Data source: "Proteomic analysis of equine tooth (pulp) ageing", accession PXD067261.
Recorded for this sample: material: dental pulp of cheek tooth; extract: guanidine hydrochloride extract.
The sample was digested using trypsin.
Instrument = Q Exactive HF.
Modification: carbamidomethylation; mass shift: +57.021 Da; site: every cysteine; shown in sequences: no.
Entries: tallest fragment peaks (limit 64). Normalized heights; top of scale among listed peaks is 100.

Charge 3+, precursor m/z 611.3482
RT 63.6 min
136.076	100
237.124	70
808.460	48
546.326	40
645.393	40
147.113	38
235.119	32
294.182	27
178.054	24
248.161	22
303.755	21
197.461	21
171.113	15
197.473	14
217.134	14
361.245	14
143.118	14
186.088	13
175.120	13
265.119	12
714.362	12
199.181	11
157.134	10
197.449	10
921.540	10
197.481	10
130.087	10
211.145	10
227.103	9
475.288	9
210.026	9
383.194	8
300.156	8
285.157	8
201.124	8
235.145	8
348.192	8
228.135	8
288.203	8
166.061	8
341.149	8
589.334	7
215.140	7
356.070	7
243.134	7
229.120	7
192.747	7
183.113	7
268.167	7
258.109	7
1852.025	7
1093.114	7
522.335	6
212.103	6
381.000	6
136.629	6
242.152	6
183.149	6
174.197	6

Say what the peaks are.
147.113: y1+ +K, 248.161: y2+ +T, 361.245: y3+ +L, 475.288: y4+ +N, 546.326: y5+ +A, 645.393: y6+ +V, 808.460: y7+ +Y, 921.540: y8+ +L, 171.113: b2+ +VA, 300.156: b3+ +E, 130.087: y1-NH3+, 143.118: a2+, 183.149: internal PL-CO, 186.088: internal AN, 211.145: internal PL, 215.140: internal LT, 228.135: internal NL, 258.109: internal EQ, 285.157: internal VAN, 348.192: internal ALY, 136.076: imm Y

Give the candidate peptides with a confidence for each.
VAEQTPLTALYVANLTK
P(correct): 99%
Close rivals: none

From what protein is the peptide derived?
Aldehyde dehydrogenase, mitochondrial (ALDH2, P12762), residues 193 to 209 (other genes whose proteins hold it: 1).

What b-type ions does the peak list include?
b2 and b3.